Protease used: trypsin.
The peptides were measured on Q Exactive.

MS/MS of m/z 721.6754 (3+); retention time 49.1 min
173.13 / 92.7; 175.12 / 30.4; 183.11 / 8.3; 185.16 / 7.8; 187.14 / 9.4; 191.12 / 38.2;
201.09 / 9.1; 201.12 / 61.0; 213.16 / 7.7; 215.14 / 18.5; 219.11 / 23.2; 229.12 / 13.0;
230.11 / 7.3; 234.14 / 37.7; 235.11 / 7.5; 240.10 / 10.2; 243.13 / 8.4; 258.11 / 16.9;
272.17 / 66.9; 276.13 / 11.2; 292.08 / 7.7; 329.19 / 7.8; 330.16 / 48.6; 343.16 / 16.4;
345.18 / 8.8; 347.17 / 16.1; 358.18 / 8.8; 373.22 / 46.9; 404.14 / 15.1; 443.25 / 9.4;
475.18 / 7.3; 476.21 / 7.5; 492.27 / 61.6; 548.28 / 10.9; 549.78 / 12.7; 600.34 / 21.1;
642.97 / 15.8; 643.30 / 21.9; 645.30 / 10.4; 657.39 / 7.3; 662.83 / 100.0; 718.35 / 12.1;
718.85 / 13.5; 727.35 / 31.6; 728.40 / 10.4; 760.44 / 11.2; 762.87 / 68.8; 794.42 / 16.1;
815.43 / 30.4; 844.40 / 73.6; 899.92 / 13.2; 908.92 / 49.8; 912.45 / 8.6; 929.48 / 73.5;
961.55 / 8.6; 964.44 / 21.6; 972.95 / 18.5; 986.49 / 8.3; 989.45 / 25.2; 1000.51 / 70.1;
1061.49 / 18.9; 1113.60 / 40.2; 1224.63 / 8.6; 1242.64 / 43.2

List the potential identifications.
AFQEYAEPEDATPASPQRR
Assignment confidence: 99%
Also possible: none found

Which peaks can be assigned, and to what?
175.12: y(1)
191.12: a(2)
219.11: b(2)
347.17: b(3)
476.21: b(4)
492.27: y(9) 2+
549.78: y(10) 2+
662.83: y(12) 2+
718.35: y(13)-H2O 2+
718.85: y(13)-H2O 2+ M+1
727.35: y(13) 2+
762.87: y(14) 2+
794.42: y(7)-NH3
844.40: y(15) 2+
899.92: y(16)-H2O 2+
908.92: y(16) 2+
964.44: y(17)-NH3 2+
972.95: y(17) 2+
Probable second peptide in the scan: TVELANSQNITPR (2+), giving b(2) 201.12, y(2) 272.17, b(3) 330.16, y(3) 373.22, b(4) 443.25, y(5) 600.34, y(6) 728.40, y(7) 815.43, y(8) 929.48, y(9) 1000.51, y(10) 1113.60, y(11) 1242.64